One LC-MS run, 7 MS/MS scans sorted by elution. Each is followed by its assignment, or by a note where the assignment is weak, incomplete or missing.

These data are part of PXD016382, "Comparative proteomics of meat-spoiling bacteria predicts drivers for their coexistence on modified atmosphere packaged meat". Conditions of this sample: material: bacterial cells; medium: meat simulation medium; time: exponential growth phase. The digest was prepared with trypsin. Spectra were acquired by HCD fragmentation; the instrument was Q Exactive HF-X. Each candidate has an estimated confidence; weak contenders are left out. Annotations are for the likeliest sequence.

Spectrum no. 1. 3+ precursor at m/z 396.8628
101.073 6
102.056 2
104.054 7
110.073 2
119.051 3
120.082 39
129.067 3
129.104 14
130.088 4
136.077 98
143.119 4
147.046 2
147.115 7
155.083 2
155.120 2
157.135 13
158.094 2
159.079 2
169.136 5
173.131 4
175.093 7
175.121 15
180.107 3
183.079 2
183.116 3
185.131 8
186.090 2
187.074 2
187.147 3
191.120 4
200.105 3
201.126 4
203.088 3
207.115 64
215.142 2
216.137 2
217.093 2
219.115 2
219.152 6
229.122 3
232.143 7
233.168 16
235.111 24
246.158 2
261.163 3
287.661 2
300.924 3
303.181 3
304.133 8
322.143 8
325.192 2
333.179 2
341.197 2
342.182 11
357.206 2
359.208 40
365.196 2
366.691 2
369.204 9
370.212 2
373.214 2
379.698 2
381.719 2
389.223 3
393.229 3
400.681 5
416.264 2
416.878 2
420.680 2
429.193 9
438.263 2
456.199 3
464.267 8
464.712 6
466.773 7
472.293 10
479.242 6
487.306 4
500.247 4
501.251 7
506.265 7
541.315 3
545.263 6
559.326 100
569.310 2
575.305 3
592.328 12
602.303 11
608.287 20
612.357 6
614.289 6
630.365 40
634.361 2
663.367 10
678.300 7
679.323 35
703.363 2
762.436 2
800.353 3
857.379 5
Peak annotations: 175.121 [y1] | 232.143 [y2] | 369.204 [y3] | 500.247 [y4] | 614.289 [y5] | 800.353 [y7] | 400.681 [y7++] | 857.379 [y8] | 429.193 [y8++] | 464.712 [y9++] | 261.163 [b2] | 389.223 [b4] | 158.094 [y1-NH3] | 420.680 [y8-NH3++] | 456.199 [y9-NH3++] | 233.168 [a2] | 102.056 [imm(E)] | 104.054 [imm(M)] | 110.073 [imm(H)] | 120.082 [imm(F)]
Candidate sequences:
- LFAGGENMHGR (98%)
Precursor mass error: +13.4 ppm; Peptide ends: one end was not made by the enzyme

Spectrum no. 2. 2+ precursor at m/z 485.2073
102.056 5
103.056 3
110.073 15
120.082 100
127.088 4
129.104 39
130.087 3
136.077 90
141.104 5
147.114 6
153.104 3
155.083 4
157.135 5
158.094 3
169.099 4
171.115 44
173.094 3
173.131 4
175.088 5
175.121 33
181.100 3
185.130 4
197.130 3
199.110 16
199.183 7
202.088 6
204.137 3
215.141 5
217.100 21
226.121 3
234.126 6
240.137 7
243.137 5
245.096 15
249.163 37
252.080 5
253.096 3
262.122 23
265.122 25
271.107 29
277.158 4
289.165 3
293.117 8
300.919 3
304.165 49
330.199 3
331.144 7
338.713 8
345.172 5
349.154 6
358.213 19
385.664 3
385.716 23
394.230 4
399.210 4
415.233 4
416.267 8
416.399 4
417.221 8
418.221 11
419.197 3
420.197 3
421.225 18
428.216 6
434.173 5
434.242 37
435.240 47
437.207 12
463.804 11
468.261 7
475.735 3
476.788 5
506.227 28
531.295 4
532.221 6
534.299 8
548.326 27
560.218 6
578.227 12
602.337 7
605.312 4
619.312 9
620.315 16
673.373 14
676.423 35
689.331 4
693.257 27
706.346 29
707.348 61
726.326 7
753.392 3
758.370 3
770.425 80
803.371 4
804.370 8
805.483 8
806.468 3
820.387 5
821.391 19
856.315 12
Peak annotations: 271.107 [y2] | 434.173 [y3] | 578.227 [y5] | 693.257 [y6] | 856.315 [y7] | 277.158 [b2] | 253.096 [y2-H2O] | 560.218 [y5-H2O] | 249.163 [a2] | 110.073 [imm(H)] | 136.077 [imm(Y)]
Candidate sequences:
- LYDGSYHD (65%)

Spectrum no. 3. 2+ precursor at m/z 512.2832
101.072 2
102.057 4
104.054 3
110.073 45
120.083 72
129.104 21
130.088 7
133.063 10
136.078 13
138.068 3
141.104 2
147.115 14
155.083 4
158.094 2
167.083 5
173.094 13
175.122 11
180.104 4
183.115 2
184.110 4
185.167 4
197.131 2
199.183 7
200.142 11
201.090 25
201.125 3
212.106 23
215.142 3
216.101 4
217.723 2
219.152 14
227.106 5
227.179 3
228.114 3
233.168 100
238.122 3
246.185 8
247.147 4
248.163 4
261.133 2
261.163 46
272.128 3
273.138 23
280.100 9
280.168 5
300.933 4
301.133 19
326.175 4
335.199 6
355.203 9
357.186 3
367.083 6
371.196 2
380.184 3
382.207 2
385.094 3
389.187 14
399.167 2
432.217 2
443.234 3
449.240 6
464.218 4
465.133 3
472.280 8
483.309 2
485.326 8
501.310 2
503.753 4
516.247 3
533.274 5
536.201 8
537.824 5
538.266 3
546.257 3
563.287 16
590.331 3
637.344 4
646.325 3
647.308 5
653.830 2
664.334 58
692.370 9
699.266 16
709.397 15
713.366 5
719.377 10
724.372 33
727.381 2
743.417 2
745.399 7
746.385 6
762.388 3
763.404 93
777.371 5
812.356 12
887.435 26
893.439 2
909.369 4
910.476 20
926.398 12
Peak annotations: 147.115 [y1] | 248.163 [y2] | 335.199 [y3] | 449.240 [y4] | 563.287 [y5] | 664.334 [y6] | 763.404 [y7] | 382.207 [y7++] | 910.476 [y8] | 261.163 [b2] | 129.104 [y1-H2O] | 130.088 [y1-NH3] | 432.217 [y4-NH3] | 546.257 [y5-NH3] | 273.138 [y5-H2O++] | 646.325 [y6-H2O] | 647.308 [y6-NH3] | 745.399 [y7-H2O] | 746.385 [y7-NH3] | 893.439 [y8-NH3] | 233.168 [a2] | 183.115 [int(VT-H2O)] | 201.125 [int(VT)] | 216.101 [int(TN)] | 219.152 [int(FV-CO)] | 247.147 [int(FV)] | 120.083 [imm(F)]
Candidate sequences:
- LFVTNNSTK (99%)
Precursor mass error: +11.9 ppm; Peptide ends: one end was not made by the enzyme

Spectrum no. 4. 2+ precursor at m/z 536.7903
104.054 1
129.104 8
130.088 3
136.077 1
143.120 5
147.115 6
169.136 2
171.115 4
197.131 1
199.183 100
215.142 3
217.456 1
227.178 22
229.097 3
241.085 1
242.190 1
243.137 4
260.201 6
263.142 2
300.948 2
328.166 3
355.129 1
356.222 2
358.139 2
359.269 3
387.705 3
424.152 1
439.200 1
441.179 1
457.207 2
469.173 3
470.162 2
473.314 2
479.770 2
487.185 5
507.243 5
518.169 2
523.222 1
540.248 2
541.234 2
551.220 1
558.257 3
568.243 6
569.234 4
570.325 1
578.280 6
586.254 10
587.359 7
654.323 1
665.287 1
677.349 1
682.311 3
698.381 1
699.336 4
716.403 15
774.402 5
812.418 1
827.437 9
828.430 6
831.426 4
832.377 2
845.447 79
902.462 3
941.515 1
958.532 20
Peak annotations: 507.243 [y5] | 578.280 [y6] | 677.349 [y7] | 774.402 [y8] | 387.705 [y8++] | 831.426 [y9] | 902.462 [y10] | 171.115 [b2] | 143.120 [a2] | 104.054 [imm(M)]
Candidate sequences:
- GIAGPVAGMSGR (90%)
Precursor mass error: +15.4 ppm; Peptide ends: one end was not made by the enzyme

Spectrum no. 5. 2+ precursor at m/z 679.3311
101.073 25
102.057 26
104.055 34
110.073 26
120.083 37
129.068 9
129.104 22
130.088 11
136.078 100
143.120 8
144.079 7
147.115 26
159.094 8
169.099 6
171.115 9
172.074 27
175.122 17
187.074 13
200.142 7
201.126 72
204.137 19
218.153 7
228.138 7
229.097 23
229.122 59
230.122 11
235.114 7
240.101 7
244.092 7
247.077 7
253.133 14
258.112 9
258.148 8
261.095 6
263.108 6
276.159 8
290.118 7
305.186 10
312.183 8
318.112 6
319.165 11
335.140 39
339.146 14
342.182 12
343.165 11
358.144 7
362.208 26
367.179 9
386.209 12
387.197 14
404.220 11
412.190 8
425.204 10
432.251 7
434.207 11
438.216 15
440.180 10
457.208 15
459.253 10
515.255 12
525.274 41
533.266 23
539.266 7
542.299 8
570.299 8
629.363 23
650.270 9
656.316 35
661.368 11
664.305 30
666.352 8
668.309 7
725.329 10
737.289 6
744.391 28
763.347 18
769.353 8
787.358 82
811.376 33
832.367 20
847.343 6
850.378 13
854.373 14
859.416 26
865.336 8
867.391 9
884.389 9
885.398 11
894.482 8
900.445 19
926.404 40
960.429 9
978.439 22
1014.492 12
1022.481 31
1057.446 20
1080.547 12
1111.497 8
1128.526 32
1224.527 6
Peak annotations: 147.115 [y1] | 218.153 [y2] | 305.186 [y3] | 362.208 [y4] | 525.274 [y5] | 656.316 [y6] | 787.358 [y7] | 900.445 [y8] | 1014.492 [y9] | 1128.526 [y10] | 229.122 [b2] | 343.165 [b3] | 457.208 [b4] | 570.299 [b5] | 129.104 [y1-H2O] | 130.088 [y1-NH3] | 200.142 [y2-H2O] | 769.353 [y7-H2O] | 1111.497 [y10-NH3] | 440.180 [b4-NH3] | 201.126 [a2] | 542.299 [a5] | 342.182 [int(NNI)] | 102.057 [imm(E)] | 104.055 [imm(M)] | 136.078 [imm(Y)]
Candidate sequences:
- VENNIMMYGSAK via the M+1 peak (99%)

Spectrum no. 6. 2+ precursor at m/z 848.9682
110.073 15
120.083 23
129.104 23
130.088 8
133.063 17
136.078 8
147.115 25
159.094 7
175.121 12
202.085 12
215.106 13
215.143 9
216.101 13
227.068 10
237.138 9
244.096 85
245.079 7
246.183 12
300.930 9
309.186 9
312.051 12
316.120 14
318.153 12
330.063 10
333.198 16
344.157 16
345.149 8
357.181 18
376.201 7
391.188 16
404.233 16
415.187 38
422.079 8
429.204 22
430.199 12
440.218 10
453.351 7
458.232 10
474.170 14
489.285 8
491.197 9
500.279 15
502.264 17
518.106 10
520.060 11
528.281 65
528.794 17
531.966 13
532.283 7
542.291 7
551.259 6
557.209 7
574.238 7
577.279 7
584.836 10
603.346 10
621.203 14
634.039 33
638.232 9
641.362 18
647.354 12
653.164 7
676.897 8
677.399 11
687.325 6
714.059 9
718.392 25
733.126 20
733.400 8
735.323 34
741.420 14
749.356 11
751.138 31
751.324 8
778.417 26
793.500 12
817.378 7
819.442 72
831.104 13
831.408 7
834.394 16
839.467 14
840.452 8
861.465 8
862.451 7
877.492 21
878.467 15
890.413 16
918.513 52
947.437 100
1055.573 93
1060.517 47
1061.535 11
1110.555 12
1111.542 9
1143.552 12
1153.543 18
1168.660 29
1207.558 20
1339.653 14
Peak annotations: 175.121 [y1] | 376.201 [y3] | 489.285 [y4] | 647.354 [y6] | 718.392 [y7] | 819.442 [y8] | 918.513 [y9] | 1055.573 [y10] | 528.281 [y10++] | 1168.660 [y11] | 584.836 [y11++] | 676.897 [y13++] | 741.420 [y14++] | 215.106 [b2] | 415.187 [b4] | 641.362 [b6] | 778.417 [b7] | 877.492 [b8] | 839.467 [precursor-H2O++] | 316.120 [int(DEA)] | 429.204 [int(DEAL)] | 110.073 [imm(H)] | 677.399 [y13++ isotope]
Candidate sequences:
- VDEALIHVTASALSNR via the M+1 peak (99%)

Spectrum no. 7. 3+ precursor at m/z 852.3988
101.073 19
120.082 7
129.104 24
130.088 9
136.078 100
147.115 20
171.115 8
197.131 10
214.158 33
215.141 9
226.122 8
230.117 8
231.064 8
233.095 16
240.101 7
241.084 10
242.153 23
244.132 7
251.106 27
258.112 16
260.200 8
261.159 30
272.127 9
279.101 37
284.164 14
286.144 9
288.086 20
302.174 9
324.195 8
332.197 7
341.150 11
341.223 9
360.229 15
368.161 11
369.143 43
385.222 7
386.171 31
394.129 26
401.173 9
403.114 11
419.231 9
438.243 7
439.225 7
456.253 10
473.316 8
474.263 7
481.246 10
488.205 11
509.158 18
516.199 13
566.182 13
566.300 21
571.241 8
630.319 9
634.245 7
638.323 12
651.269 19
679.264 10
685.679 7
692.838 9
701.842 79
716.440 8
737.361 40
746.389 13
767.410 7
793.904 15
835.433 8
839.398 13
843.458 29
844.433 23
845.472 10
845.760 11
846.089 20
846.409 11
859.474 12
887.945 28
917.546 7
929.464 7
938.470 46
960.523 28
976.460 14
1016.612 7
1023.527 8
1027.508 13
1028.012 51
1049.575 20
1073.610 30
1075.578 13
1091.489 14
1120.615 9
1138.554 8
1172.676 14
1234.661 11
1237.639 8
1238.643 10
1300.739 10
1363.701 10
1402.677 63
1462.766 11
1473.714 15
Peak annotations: 147.115 [y1] | 261.159 [y2] | 332.197 [y3] | 419.231 [y4] | 566.300 [y5] | 839.398 [y8] | 976.460 [y9] | 1091.489 [y10] | 1402.677 [y13] | 701.842 [y13++] | 1473.714 [y14] | 737.361 [y14++] | 793.904 [y15++] | 844.433 [y16++] | 887.945 [y17++] | 938.470 [y18++] | 1023.527 [y20++] | 1138.554 [y22++] | 279.101 [b2] | 394.129 [b3] | 509.158 [b4] | 566.182 [b5] | 679.264 [b6] | 129.104 [y1-H2O] | 130.088 [y1-NH3] | 244.132 [y2-NH3] | 692.838 [y13-H2O++] | 929.464 [y18-H2O++] | 251.106 [a2] | 651.269 [a6] | 171.115 [int(GL)] | 197.131 [int(LT-H2O)] | 215.141 [int(LT)] | 231.064 [int(DD)] | 284.164 [int(LTS-H2O)] | 286.144 [int(DGL)] | 288.086 [int(DDG)] | 302.174 [int(LTS)] | 401.173 [int(DDGL)] | 403.114 [int(DDDG)] | 120.082 [imm(F)] | 136.078 [imm(Y)]
Candidate sequences:
- YDDDGLTSTLAPTIDHSADFSANK via the M+1 peak (99%)